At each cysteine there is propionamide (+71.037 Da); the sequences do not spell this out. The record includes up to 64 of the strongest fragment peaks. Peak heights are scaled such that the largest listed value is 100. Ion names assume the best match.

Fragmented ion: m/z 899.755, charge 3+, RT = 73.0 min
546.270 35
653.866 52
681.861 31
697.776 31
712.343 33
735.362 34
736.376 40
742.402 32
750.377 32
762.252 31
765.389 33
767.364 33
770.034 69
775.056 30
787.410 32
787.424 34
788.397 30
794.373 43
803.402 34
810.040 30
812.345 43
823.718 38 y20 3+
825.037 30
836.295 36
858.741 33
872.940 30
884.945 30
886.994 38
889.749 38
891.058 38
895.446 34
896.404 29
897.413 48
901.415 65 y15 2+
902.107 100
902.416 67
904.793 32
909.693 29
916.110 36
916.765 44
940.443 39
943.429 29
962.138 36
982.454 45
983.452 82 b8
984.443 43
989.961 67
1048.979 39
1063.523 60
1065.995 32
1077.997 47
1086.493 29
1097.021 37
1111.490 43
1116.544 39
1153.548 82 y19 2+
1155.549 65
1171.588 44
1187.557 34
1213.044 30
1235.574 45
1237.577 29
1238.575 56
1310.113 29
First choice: VEYPIMYSTDPENGHIFNCIQR, 60%
Observed mass: 2696.243 Da

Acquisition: The sample was prepared from Homo sapiens. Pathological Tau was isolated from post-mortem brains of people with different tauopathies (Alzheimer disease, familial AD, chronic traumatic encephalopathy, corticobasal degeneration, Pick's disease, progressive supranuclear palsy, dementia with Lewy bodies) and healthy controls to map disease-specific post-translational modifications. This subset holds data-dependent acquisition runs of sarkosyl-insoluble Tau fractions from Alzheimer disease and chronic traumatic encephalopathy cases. Experimental condition: material: cerebral cortex; clinical group: chronic traumatic encephalopathy; extract: sarkosyl-insoluble fraction. Cleavage enzyme: trypsin. For these measurements the instrument was timsTOF Pro.